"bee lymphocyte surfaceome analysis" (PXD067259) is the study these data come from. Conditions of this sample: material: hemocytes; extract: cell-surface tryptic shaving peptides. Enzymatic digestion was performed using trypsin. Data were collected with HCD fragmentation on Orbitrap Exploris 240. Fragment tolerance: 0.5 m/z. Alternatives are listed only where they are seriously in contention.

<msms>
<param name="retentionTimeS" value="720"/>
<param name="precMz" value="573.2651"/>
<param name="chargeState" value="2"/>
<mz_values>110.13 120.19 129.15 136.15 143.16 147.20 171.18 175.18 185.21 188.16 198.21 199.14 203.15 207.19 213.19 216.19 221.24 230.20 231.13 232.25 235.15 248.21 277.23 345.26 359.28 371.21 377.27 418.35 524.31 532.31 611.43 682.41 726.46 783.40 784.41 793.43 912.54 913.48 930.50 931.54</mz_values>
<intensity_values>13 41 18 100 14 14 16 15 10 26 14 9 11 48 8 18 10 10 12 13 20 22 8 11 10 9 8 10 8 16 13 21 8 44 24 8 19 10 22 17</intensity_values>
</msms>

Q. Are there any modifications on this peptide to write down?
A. Negative.

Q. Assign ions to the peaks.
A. imm(H) at 110.13; imm(F) at 120.19; y1+ at 175.18; a2+ at 188.16; b2-H2O+ at 198.21; b2+ at 216.19; y2+ at 232.25; b3-H2O+ at 345.26; y3+ at 418.35; y4+ at 532.31; y6+ at 726.46; y7+ at 783.40; y7+ M+1 at 784.41; y8+ at 930.50; y8+ M+1 at 931.54

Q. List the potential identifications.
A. NTFGGHNWGR
Reliability: confident

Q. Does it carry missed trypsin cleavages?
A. No missed cleavages.